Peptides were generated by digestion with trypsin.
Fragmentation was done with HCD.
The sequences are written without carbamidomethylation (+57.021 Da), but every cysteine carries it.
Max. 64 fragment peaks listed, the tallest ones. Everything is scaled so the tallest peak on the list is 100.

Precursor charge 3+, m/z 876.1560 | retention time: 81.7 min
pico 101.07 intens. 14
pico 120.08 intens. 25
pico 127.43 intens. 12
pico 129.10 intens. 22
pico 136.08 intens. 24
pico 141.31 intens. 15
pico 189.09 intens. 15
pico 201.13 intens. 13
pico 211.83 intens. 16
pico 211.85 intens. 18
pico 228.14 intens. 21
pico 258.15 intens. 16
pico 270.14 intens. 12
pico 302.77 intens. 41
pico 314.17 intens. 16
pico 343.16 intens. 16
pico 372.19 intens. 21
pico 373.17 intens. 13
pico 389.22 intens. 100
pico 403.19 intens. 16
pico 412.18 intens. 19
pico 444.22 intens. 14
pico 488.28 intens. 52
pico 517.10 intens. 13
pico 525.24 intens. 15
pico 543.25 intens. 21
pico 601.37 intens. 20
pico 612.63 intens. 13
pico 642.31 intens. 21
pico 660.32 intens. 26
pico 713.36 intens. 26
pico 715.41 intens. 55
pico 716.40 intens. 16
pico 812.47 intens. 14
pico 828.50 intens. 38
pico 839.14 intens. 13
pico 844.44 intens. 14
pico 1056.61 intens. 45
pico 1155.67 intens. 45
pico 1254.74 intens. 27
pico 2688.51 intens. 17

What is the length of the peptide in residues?
25 residues.

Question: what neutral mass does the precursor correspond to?
2625.446 Da, the result of (m/z minus 1.00728) times 3.

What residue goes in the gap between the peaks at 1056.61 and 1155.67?
The residue mass of valine (V) is 99.07, which matches the gap of 99.06.

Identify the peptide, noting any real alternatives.
TSVDSAVAINDLSVVVDLLNIVNQK
Est. probability: 99%

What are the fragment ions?
101.07 (immonium Q); 129.10 (y1-H2O); 189.09 (b2); 201.13 (LS internal); 228.14 (IN internal); 258.15 (y2-NH3); 270.14 (b3-H2O); 314.17 (VVD internal); 343.16 (IND internal); 372.19 (y3-NH3); 373.17 (VDSA internal); 389.22 (y3); 403.19 (b4); 488.28 (y4); 543.25 (b6-H2O); 601.37 (y5); 642.31 (b7-H2O); 660.32 (b7); 713.36 (b8-H2O); 715.41 (y6); 828.50 (y7); 844.44 (b9); 1056.61 (y9); 1155.67 (y10); 1254.74 (y11)